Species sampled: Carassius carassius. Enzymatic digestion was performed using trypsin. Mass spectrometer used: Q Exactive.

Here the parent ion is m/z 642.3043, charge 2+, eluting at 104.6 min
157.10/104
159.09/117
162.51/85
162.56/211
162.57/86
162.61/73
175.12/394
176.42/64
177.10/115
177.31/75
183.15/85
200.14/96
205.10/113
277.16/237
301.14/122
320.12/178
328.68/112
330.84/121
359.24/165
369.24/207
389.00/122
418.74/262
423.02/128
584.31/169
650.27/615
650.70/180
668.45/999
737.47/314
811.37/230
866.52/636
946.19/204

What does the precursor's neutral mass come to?
Mass (neutral) 1282.594 Da, computed as (m/z − 1.00728) × 2.

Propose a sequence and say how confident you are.
FGDES[Phospho]PVLALR, probability 0.99

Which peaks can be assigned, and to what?
y1 = 175.12 | a2 = 177.10 | b2 = 205.10 | b3 = 320.12 | y3 = 359.24 | y7-H3PO4^2+ = 369.24 | y6 = 668.45 | y7-H3PO4 = 737.47 | y8-H3PO4 = 866.52